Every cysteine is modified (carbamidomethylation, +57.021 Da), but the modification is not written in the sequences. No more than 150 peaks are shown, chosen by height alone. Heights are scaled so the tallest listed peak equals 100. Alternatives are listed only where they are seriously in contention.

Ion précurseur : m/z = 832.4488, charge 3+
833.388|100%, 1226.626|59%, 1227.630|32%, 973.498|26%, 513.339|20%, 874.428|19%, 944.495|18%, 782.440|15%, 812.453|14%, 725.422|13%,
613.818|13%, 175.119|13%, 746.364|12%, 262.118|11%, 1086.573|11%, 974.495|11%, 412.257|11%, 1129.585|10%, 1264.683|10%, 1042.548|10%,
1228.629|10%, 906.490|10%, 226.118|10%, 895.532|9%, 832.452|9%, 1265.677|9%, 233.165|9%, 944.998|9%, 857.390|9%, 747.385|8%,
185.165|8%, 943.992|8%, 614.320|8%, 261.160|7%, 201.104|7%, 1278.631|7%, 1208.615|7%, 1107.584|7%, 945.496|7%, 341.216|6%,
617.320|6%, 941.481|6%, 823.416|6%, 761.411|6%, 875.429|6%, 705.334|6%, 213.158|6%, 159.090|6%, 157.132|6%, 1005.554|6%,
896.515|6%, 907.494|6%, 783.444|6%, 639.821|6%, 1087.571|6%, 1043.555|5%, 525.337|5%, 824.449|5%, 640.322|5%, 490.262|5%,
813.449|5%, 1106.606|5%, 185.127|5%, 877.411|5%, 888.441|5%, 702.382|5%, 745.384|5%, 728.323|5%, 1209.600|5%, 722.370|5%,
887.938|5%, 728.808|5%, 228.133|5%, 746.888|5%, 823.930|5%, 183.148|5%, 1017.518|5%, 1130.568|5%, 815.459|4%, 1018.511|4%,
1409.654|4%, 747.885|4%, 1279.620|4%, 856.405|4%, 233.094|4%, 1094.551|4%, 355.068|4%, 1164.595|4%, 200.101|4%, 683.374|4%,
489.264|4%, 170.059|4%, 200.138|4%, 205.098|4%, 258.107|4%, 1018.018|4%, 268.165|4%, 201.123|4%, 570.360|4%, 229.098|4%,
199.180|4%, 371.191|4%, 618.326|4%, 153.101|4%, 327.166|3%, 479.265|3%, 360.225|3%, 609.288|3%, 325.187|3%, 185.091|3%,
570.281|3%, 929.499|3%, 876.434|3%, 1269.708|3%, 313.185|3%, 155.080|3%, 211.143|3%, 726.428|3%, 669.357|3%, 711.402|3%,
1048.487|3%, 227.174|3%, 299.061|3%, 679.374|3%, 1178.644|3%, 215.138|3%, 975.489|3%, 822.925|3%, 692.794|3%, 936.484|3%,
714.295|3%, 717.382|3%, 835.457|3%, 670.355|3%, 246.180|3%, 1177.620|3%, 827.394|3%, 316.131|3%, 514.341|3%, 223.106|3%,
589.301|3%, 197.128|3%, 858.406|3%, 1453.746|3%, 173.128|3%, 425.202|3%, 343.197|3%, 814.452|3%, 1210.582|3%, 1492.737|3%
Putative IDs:
1. LVQAIADALFNLPSTESPDGPLVK (50%)
2. IVQAIADALFNLPSTESPDGPLVK (50%)
Leucine and isoleucine cannot be told apart here.
Measured neutral mass: 2494.325 Da
Annotated peaks under the best match: y2 (246.180), y5 (513.339), y7 (725.422), y8 (812.453), y9 (941.481), y10 (1042.548), y11 (1129.585), y12 (1226.626), y12++ (613.818), y14 (1453.746), b2 (213.158), b3 (341.216), b4 (412.257), b5 (525.337), b7 (711.402), b8 (782.440), b9 (895.532), b12 (1269.708), y12-H2O (1208.615), y12-NH3 (1209.600), a2 (185.165), prec+++ (832.452), internal ADA (258.107), internal GPL (268.165), internal QAI (313.185), internal NLP (325.187), internal AIAD (371.191), y5 iso1 (514.341), y12++ iso1 (614.320), y7 iso1 (726.428), b8 iso1 (783.444), y8 iso1 (813.449), y8 iso2 (814.452), y10 iso1 (1043.555), y12 iso1 (1227.630), y12 iso2 (1228.629)

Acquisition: The biological source of the sample is Nicotiana benthamiana. Experimental condition: material: leaf; treatment: AZD-8055 (TOR inhibitor); dose: 10 µM. Proteins were cut into peptides with trypsin. Mass spectrometer Q Exactive, fragmentation HCD.